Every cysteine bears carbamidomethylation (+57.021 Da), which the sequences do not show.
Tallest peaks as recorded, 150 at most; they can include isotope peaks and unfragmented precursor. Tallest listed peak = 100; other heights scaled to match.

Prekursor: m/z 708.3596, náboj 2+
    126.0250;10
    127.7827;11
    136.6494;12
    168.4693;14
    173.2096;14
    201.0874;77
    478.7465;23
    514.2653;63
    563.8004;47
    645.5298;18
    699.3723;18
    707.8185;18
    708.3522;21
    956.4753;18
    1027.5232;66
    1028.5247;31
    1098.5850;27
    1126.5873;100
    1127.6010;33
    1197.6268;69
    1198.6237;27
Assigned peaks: 956.4753 is b9 | 478.7465 is b9 2+ | 1027.5232 is b10 +A | 514.2653 is b10 2+ | 1126.5873 is b11 +V | 563.8004 is b11 2+ | 1197.6268 is b12 +A | 201.0874 is y2-H2O | 1028.5247 is b10 isotope | 1198.6237 is b12 isotope
Rank 1: ATGEALRQEAVAEA, highly likely, 90%
Monoisotopic mass: 1414.7052 Da
Mass error: -0.4 ppm
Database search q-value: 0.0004
Protein match: ATP synthase subunit b (atpF, A0A0D8FWR0)
Measured neutral mass: 1414.705 Da

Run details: Material from Ferrimicrobium acidiphilum DSM 19497 was analysed. Cells lysed in 1% SDS with sonication, reduced with TCEP, alkylated with iodoacetamide, chloroform-methanol precipitated, trypsin digested, SepPak cleaned, basic reverse phase fractionated into 12 fractions; nano C18 LC on Orbitrap Fusion, DDA HCD. Sample conditions: strain: DSM 19497; material: cells. Protease: trypsin. Measured on Orbitrap Fusion (HCD).